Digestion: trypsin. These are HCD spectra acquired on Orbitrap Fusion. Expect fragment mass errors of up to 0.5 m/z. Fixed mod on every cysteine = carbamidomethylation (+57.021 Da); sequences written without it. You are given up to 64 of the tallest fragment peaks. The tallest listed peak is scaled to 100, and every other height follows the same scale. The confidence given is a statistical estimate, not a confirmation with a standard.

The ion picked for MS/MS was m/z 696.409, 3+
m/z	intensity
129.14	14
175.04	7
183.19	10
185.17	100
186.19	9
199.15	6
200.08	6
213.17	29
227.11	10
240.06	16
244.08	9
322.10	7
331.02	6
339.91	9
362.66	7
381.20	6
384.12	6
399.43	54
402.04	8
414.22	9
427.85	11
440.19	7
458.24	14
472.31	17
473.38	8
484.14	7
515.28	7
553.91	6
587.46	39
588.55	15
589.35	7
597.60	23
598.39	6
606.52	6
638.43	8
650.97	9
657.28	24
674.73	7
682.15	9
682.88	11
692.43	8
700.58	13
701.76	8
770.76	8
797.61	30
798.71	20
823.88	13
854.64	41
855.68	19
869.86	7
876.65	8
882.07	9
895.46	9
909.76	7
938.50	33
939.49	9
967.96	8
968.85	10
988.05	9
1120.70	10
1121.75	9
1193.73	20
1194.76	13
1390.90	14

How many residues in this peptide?
The peptide has 19 residues.

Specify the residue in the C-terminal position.
R, that is, arginine.

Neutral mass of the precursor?
2086.205 Da, obtained as 3 × (m/z − 1.00728).

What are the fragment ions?
y1 at 175.04, y4 at 472.31, y5 at 587.46, y6 at 700.58, y7 at 797.61, y7(2+) at 399.43, y8 at 854.64, y8(2+) at 427.85, y11 at 1193.73, y11(2+) at 597.60, y15(2+) at 823.88, y17(2+) at 938.50, y18(2+) at 988.05, b2 at 213.17, b10 at 1120.70, b8-18 at 876.65, a2 at 185.17, y5 isotope at 588.55, y7 isotope at 798.71, y8 isotope at 855.68, b10 isotope at 1121.75, y11 isotope at 1194.76

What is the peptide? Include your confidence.
#1 IVLDEKPVPEIGPLDALIR (confidence 99%)

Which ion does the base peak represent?
What appears at m/z 185.17 is a2, namely the first 2 residues (IV), charge 1+, minus CO.

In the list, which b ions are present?
b2 and b10.

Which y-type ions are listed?
y1, y4, y5, y6, y7, y8, y11, y15, y17 and y18.

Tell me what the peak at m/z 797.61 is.
The peak at m/z 797.61 is the ion y7, which here means the last 7 residues (PLDALIR), charge 1+.